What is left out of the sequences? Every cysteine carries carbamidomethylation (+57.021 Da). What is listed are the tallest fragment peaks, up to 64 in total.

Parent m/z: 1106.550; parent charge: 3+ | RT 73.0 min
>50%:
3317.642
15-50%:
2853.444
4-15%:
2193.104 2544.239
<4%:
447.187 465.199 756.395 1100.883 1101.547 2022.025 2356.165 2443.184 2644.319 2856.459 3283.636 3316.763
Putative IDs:
1. EFSTPLVTSYGNPELRPQFTNSVEVNYTK	0.60
Fragment matches: y17 (2022.025) | y19 (2193.104) | y20 (2356.165) | y21 (2443.184) | y22 (2544.239) | y25 (2853.444) | b4 (465.199) | b4-H2O (447.187) | b7-H2O (756.395) | precursor-NH3+++ (1100.883) | precursor (3317.642)

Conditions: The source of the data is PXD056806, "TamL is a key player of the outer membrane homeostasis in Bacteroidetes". The specimen is from Flavobacterium johnsoniae. Sample details: medium: CYE medium. The digesting enzyme was trypsin. Spectra from timsTOF Pro.